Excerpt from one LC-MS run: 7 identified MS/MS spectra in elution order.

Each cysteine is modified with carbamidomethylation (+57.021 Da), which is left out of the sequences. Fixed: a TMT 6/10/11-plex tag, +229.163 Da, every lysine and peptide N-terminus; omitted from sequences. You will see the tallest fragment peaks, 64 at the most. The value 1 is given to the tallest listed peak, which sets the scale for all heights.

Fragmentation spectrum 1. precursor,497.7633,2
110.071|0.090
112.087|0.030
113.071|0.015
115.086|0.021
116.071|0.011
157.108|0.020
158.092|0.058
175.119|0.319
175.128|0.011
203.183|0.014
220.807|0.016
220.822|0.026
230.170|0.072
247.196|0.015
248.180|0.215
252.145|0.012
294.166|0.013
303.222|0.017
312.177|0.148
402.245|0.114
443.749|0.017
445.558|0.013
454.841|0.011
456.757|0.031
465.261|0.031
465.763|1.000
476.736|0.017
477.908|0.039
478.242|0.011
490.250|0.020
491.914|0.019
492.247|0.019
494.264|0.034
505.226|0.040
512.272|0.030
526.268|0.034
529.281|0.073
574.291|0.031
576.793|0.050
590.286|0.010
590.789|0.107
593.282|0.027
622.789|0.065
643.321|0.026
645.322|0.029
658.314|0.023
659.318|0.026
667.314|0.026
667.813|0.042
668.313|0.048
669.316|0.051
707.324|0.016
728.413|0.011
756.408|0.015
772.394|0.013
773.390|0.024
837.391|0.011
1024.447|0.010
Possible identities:
#1 TM[Oxidation]DGGLR (0.90)
Modified residues: oxidation on M2
Calculated mass: 993.5116 Da
Error: +0.4 ppm
Bond coverage: 3 of 6
Protein's organism: Oceanidesulfovibrio marinus
Annotation:
m/z 465.763: prec-CH4SO 2+
m/z 175.119: y1
m/z 402.245: y4
m/z 529.281: b3-CH4SO
m/z 230.170: cleaved tag
m/z 158.092: y1-NH3
m/z 112.087: imm R-NH3
m/z 593.282: b3
m/z 643.321: b5-CH4SO
m/z 157.108: y1-H2O
m/z 303.222: a1
m/z 707.324: b5
m/z 756.408: b6-CH4SO

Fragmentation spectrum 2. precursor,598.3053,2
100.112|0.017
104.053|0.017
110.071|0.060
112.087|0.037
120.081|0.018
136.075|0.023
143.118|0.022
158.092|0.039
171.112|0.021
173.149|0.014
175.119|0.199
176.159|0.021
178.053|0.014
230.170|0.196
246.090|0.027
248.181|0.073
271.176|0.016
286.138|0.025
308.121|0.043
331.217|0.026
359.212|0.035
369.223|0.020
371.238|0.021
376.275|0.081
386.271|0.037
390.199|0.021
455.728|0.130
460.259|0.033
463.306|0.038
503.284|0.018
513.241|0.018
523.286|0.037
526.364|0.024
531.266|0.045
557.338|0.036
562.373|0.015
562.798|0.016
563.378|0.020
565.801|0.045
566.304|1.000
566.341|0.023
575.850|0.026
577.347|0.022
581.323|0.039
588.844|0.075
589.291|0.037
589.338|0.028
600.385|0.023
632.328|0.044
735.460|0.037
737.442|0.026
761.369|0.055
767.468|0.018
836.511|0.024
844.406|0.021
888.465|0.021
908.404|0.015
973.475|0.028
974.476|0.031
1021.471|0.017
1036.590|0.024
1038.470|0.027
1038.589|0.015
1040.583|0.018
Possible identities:
#1 CLEEM[Oxidation]LR (0.90)
Modified residues: oxidation on M5
Calculated mass: 1194.5940 Da
Error: +1.7 ppm
Bond coverage: 6 of 6
Annotation:
m/z 566.304: prec-CH4SO 2+
m/z 175.119: y1
m/z 230.170: cleaved tag
m/z 761.369: b4
m/z 632.328: b3
m/z 158.092: y1-NH3
m/z 112.087: imm R-NH3
m/z 844.406: b5-CH4SO
m/z 371.238: y3-CH4SO
m/z 390.199: b1
m/z 503.284: b2
m/z 104.053: imm M
m/z 271.176: y2-NH3
m/z 908.404: b5

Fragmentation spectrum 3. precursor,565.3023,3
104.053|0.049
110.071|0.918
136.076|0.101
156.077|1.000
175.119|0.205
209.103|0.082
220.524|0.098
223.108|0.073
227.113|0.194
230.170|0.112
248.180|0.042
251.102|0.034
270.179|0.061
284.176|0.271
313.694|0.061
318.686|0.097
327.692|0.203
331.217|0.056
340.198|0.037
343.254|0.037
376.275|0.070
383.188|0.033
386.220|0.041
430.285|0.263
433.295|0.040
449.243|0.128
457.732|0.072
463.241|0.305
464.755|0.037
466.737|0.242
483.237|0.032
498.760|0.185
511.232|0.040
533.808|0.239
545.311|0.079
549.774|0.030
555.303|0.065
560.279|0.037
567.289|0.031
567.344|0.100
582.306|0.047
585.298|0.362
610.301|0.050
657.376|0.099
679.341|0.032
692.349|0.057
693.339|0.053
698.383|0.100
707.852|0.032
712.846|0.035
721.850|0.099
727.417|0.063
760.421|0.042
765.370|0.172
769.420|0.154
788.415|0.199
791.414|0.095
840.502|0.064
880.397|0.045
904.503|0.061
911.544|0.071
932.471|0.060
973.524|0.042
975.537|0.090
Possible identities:
#1 LEQGMHALPSPER (0.99)
Modified residues: only the fixed ones
Calculated mass: 1692.8820 Da
Error: +1.8 ppm
Bond coverage: 7 of 12
Protein's organism: Oceanidesulfovibrio marinus
Annotation:
m/z 110.071: imm H
m/z 585.298: y5
m/z 463.241: b6 2+
m/z 175.119: y1
m/z 788.415: b5
m/z 498.760: b7 2+
m/z 769.420: y7
m/z 230.170: cleaved tag
m/z 698.383: y6
m/z 657.376: b4
m/z 555.303: b8 2+
m/z 104.053: imm M
m/z 760.421: a5
m/z 343.254: b1
m/z 567.289: y5-H2O

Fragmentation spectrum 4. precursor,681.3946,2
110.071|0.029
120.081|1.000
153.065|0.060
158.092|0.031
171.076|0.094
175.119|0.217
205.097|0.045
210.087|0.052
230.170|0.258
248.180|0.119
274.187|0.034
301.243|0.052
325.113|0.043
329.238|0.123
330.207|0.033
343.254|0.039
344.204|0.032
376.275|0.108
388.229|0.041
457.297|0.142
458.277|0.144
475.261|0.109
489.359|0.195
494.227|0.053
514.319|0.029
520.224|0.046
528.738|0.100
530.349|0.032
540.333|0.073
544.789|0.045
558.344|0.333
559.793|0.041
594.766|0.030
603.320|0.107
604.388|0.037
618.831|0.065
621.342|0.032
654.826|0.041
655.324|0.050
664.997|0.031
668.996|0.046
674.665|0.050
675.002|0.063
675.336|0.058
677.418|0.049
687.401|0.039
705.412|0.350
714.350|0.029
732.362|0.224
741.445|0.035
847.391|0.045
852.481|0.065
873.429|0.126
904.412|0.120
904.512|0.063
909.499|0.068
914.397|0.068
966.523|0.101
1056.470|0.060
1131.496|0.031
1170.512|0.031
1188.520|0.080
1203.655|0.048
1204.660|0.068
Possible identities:
#1 LDYHDIK (0.90)
Modified residues: only the fixed ones
Calculated mass: 1360.7756 Da
Error: -0.7 ppm
Bond coverage: 6 of 6
Annotation:
m/z 230.170: cleaved tag
m/z 489.359: y2
m/z 458.277: b2
m/z 873.429: b5
m/z 376.275: y1
m/z 904.512: y5
m/z 343.254: b1
m/z 604.388: y3
m/z 741.445: y4
m/z 621.342: b3
m/z 110.071: imm H

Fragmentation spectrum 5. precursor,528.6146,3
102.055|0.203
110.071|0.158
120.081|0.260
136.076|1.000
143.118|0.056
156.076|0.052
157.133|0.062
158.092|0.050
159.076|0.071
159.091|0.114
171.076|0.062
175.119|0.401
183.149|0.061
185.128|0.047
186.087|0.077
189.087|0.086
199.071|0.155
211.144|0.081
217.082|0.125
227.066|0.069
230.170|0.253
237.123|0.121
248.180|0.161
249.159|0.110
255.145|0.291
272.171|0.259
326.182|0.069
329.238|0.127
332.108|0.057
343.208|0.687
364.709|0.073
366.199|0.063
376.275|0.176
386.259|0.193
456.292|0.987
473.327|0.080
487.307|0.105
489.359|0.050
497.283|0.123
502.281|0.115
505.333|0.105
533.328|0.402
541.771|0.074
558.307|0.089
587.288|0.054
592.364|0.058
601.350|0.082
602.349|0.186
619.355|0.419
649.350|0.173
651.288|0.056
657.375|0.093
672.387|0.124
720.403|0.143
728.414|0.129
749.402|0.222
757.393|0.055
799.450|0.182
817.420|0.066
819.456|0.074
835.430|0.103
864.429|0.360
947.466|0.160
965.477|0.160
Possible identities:
#1 VGFSEDTYIAPR (0.99)
Modified residues: only the fixed ones
Calculated mass: 1582.8194 Da
Error: +1.6 ppm
Bond coverage: 10 of 11
Protein's organism: Oceanidesulfovibrio marinus
Annotation:
m/z 136.076: imm Y
m/z 456.292: y4
m/z 343.208: y3
m/z 619.355: y5
m/z 533.328: b3
m/z 175.119: y1
m/z 864.429: b6
m/z 255.145: y2-NH3
m/z 120.081: imm F
m/z 272.171: y2
m/z 230.170: cleaved tag
m/z 749.402: b5
m/z 102.055: imm E
m/z 386.259: b2
m/z 602.349: b4-H2O
m/z 947.466: b7-H2O
m/z 965.477: b7
m/z 199.071: int. SE-H2O
m/z 720.403: y6
m/z 329.238: b1
m/z 217.082: int. SE
m/z 505.333: a3
m/z 835.430: y7
m/z 189.087: int. SE-CO
m/z 326.182: y3-NH3
m/z 817.420: y7-H2O
m/z 157.133: int. IA-CO
m/z 332.108: int. SED
m/z 158.092: y1-NH3
m/z 185.128: int. IA

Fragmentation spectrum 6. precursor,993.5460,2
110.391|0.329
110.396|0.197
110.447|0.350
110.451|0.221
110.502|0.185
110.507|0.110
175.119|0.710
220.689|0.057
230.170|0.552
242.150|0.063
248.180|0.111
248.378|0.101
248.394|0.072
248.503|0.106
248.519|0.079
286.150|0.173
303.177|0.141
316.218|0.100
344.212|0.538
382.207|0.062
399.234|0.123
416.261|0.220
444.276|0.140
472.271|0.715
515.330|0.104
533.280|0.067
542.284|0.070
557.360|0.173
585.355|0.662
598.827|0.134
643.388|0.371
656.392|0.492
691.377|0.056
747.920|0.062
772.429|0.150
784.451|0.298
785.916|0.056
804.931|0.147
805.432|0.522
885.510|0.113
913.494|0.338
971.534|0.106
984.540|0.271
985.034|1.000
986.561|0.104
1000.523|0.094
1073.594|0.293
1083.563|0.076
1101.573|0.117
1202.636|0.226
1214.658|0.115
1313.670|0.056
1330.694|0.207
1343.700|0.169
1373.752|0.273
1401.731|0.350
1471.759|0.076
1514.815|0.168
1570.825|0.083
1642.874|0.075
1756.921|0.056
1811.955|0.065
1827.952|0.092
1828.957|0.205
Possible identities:
#1 NQLAQESTIEQVLQR (0.99)
Modified residues: only the fixed ones
Calculated mass: 1985.0745 Da
Error: +1.5 ppm
Bond coverage: 14 of 14
Protein's organism: Oceanidesulfovibrio marinus
Annotation:
m/z 985.034: prec-NH3 2+
m/z 472.271: b2
m/z 175.119: y1
m/z 585.355: b3
m/z 230.170: cleaved tag
m/z 344.212: b1
m/z 656.392: b4
m/z 643.388: y5
m/z 1401.731: y12
m/z 913.494: b6
m/z 784.451: b5
m/z 1073.594: y9
m/z 984.540: prec-H2O 2+
m/z 1202.636: y10
m/z 416.261: y3
m/z 1330.694: y11
m/z 286.150: y2-NH3
m/z 557.360: a3
m/z 1343.700: b10
m/z 1514.815: y13
m/z 772.429: y6
m/z 303.177: y2
m/z 444.276: a2
m/z 399.234: y3-NH3
m/z 1101.573: b8
m/z 1214.658: b9
m/z 885.510: y7
m/z 515.330: y4
m/z 986.561: y8
m/z 316.218: a1
m/z 1000.523: b7
m/z 1570.825: b12
m/z 1083.563: b8-H2O
m/z 1471.759: b11
m/z 1642.874: y14
m/z 1811.955: b14
m/z 242.150: int. QL
m/z 1313.670: y11-NH3

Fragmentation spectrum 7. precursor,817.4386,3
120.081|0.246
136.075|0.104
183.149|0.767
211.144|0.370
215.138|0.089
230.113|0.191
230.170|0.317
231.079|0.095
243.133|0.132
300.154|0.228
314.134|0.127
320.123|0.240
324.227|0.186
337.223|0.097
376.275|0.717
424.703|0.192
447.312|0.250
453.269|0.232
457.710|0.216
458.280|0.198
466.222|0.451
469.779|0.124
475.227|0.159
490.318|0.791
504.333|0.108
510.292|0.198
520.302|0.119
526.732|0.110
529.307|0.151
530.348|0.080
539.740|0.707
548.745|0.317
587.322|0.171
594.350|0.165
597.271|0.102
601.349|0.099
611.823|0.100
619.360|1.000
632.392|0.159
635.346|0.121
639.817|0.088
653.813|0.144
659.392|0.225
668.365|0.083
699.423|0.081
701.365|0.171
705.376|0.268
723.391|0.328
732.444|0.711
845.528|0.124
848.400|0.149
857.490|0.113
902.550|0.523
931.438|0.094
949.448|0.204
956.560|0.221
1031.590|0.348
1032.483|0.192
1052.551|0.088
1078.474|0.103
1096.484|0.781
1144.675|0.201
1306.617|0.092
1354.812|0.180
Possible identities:
#1 DLENM[Oxidation]TM[Oxidation]PLLEGLLENK (0.99)
Modified residues: oxidation on M5 and oxidation on M7
Calculated mass: 2449.2850 Da
Error: +3.7 ppm
Bond coverage: 14 of 16
Protein's organism: Oceanidesulfovibrio marinus
Annotation:
m/z 619.360: y3
m/z 490.318: y2
m/z 1096.484: b7
m/z 183.149: int. PL-CO
m/z 376.275: y1
m/z 732.444: y4
m/z 902.550: y6
m/z 211.144: int. PL
m/z 1031.590: y7
m/z 230.170: cleaved tag
m/z 453.269: int. PLLE
m/z 300.154: int. LEG
m/z 949.448: b6
m/z 1144.675: y8
m/z 458.280: b2
m/z 510.292: int. PLLEG
m/z 1032.483: b7-CH4SO
m/z 324.227: int. PLL
m/z 1354.812: y10
m/z 587.322: b3
m/z 701.365: b4
m/z 848.400: b5
m/z 243.133: int. LE
m/z 845.528: y5
m/z 1078.474: b7-H2O
m/z 601.349: y3-H2O
m/z 931.438: b6-H2O
m/z 1306.617: b9
m/z 215.138: int. LE-CO

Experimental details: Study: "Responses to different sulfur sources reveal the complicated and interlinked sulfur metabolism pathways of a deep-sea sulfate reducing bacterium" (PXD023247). Organism of origin: Oceanidesulfovibrio marinus. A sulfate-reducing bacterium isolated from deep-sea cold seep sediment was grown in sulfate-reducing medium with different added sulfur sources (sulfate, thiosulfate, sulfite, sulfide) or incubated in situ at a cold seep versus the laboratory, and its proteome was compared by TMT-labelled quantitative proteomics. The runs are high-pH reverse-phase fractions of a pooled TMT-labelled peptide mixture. Experimental condition: run type: fraction series; strain: CS1; material: cells. enzyme=trypsin. Spectra were recorded on Q Exactive Plus using HCD fragmentation.